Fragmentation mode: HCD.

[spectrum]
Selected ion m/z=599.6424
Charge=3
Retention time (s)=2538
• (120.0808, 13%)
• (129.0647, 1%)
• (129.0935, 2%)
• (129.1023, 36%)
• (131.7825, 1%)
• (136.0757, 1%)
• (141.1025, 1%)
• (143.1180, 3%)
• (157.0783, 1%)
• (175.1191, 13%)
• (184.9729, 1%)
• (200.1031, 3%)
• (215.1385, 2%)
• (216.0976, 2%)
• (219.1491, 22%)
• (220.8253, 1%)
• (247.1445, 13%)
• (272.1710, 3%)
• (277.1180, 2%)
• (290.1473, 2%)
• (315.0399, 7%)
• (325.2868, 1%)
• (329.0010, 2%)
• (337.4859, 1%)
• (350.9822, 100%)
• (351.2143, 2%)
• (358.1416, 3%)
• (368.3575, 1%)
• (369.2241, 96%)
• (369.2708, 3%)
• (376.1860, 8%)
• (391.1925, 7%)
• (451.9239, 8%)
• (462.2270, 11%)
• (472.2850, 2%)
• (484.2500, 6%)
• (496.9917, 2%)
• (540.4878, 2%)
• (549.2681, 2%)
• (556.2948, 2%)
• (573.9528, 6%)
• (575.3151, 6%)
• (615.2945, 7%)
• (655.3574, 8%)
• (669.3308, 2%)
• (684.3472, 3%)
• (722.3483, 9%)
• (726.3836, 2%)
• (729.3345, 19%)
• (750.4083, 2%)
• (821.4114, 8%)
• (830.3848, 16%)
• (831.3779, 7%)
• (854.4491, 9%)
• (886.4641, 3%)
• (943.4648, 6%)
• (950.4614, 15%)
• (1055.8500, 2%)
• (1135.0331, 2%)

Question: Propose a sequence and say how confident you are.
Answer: GLKPAGMAQLTNMDPPR, confident

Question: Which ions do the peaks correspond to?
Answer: 141.1025 -> b3-H2O^2, 143.1180 -> a2, 175.1191 -> y1, 272.1710 -> y2, 351.2143 -> y3-H2O, 369.2241 -> y3, 484.2500 -> y4, 615.2945 -> y5, 655.3574 -> b7, 729.3345 -> y6, 830.3848 -> y7, 854.4491 -> b9, 943.4648 -> y8

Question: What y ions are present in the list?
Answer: y1, y2, y3, y4, y5, y6, y7 and y8.